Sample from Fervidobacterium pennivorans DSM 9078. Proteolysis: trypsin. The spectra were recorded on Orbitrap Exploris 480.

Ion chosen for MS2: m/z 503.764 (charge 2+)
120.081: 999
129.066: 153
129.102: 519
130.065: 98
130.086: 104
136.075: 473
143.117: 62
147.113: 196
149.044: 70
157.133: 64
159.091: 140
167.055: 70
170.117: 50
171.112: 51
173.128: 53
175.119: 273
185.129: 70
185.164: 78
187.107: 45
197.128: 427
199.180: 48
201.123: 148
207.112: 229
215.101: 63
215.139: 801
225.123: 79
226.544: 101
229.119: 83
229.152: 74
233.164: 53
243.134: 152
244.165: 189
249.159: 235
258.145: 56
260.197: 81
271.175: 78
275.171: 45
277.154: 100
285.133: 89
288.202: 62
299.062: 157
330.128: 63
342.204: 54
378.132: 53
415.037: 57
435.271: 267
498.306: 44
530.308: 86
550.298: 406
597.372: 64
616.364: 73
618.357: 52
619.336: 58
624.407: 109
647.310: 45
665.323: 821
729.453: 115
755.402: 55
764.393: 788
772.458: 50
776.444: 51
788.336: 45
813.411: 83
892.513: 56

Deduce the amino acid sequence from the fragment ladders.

Taking the precursor at m/z 503.764 with its charge of 2+, we get a neutral mass of 1005.513 Da.

Take water plus a proton (19.018) as the start and read the y series from the C-terminus:
y1 175.119: +156.101 = R
y2 288.202: +113.083 = L/I
y3 435.271: +147.069 = F
y4 550.298: +115.027 = D
y5 665.323: +115.025 = D
y6 764.393: +99.070 = V
From the end of the y ladder to the whole peptide (MH+): 242.13 = maybe E + L/I, or K + N; order not shown

Reading the b ions from the N-terminus, with a proton (1.007) as the start:
b2 243.134: +242.127 = maybe E + L/I, or K + N; order not shown
b3 342.204: +99.070 = V

What the steps support is [242.127 Da]VDDFLR; they leave the rest open. L = Leu or Ile.

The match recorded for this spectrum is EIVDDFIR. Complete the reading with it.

- EI: calculated 242.127, observed 242.127
The peptide's calculated mass is 1005.513 Da.

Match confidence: 99%
Peak assignments: imm(F) = 120.081; y1 = 175.119; VD-CO internal = 187.107; VD internal = 215.101; a2 = 215.139; b2-H2O = 225.123; b2 = 243.134; y2-NH3 = 271.175; y2 = 288.202; VDD internal = 330.128; b3 = 342.204; DDF internal = 378.132; y3 = 435.271; y4 = 550.298; y5-H2O = 647.310; y5 = 665.323; y6 = 764.393